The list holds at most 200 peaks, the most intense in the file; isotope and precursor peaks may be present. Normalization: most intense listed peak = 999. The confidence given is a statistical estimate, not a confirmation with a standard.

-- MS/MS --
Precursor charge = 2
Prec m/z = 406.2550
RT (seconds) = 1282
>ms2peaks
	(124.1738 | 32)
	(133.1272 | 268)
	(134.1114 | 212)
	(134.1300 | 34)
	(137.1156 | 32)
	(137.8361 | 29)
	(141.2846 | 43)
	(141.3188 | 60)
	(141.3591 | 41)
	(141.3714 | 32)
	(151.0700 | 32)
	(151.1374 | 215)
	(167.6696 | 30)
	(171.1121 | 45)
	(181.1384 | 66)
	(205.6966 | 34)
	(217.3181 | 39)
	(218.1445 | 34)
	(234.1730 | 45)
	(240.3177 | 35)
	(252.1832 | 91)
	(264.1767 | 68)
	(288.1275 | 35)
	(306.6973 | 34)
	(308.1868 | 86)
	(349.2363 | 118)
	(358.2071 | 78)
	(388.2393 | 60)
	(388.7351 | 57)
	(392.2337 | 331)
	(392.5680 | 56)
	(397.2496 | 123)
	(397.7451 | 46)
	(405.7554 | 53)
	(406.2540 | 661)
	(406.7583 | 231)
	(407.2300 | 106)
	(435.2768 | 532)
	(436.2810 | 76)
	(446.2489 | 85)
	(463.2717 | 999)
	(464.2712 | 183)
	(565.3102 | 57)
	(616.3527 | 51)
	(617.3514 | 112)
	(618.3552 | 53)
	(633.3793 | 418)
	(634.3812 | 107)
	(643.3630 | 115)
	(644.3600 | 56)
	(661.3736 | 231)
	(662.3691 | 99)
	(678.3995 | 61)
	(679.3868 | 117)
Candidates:
1. R(+6.02)TQAPTK(+4.03)	0.99
Modifications: a heavy SILAC label on R1 and a SILAC label on K7; Calculated monoisotopic mass: 810.4957 Da; Bonds covered: 5 of 6; Protein's organism: Homo sapiens; Observed mass: 810.495 Da; Residues whose order the peaks leave open: R1-T2
Ions assigned: 133.1272 [y(1)-H2O]; 134.1114 [y(1)-NH3]; 134.1300 [y(1)-H2O+i]; 151.1374 [y(1)]; 234.1730 [y(2)-H2O]; 252.1832 [y(2)]; 264.1767 [b(2)]; 349.2363 [y(3)]; 392.2337 [b(3)]; 397.2496 [precursor-H2O^2]; 397.7451 [precursor-NH3^2]; 406.2540 [precursor^2]; 406.7583 [precursor^2+i]; 435.2768 [a(4)]; 436.2810 [a(4)+i]; 446.2489 [b(4)-NH3]; 463.2717 [b(4)]; 464.2712 [b(4)+i]; 633.3793 [a(6)]; 634.3812 [a(6)+i]; 643.3630 [b(6)-H2O]; 661.3736 [b(6)]

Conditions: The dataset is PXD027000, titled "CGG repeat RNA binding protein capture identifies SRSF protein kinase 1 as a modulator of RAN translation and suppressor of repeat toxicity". Species sampled: Homo sapiens. Experimental condition: strain: HEK293T; material: cells; extract: FLAG pull-down of PP7-tagged RNA. Protease used: trypsin. Run on Orbitrap Fusion, fragmented with HCD.